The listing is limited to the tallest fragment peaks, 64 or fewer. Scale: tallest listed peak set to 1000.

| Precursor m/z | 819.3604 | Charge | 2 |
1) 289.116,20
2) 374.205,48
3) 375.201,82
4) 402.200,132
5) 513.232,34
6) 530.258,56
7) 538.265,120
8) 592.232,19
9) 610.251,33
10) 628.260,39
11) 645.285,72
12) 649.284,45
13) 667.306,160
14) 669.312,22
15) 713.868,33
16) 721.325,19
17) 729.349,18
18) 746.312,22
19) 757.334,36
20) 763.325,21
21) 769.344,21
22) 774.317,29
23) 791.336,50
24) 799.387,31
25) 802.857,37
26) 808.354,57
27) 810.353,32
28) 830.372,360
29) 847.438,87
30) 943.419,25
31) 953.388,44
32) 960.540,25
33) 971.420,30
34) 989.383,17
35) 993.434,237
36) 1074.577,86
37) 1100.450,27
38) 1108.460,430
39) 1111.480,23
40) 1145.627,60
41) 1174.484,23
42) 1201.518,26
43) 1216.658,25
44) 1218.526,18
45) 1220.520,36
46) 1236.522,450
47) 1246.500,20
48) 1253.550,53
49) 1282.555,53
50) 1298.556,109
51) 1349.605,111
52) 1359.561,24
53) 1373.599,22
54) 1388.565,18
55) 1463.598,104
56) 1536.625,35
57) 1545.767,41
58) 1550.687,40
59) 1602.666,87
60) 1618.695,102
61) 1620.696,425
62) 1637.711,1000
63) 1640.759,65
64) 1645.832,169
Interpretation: SSNLQDYYEYEAR
Assignment confidence: very strong
Alternatives: none close
Modified residues: none; Formula: C71H100N18O27; Theoretical neutral mass: 1636.7005 Da; Cleavages seen: 10 of 12; Precursor neutral mass: 1636.706 Da; Order taken from the database: S2-N3, E11-A12
Peaks accounted for: 289.116 -> b_3, 374.205 -> a_4, 375.201 -> y_3, 402.200 -> b_4, 513.232 -> b_5-17, 530.258 -> b_5, 538.265 -> y_4, 610.251 -> y_9-17(2+), 628.260 -> b_6-17, 645.285 -> b_6, 667.306 -> y_5, 808.354 -> b_7, 810.353 -> p-18(2+), 830.372 -> y_6, 943.419 -> a_8, 971.420 -> b_8, 993.434 -> y_7, 1100.450 -> b_9, 1108.460 -> y_8, 1218.526 -> y_9-18, 1236.522 -> y_9, 1246.500 -> b_10-17, 1349.605 -> y_10, 1463.598 -> b_12, 1550.687 -> y_12, 1637.711 -> p

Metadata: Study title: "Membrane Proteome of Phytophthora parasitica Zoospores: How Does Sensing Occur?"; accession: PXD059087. The specimen is from Phytophthora nicotianae. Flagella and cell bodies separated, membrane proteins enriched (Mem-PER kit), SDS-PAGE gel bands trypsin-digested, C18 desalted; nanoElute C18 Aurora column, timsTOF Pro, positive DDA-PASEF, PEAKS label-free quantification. The sample: material: zoospore flagella membrane fraction; time: zoospore stage; medium: V8 liquid medium, then 2% water agar for 7 days, zoospores released in water; extract: membrane-enriched (Mem-PER), SDS-PAGE gel band in-gel tryptic digest. The digestion used trypsin. Mass spectrometer used: timsTOF Pro.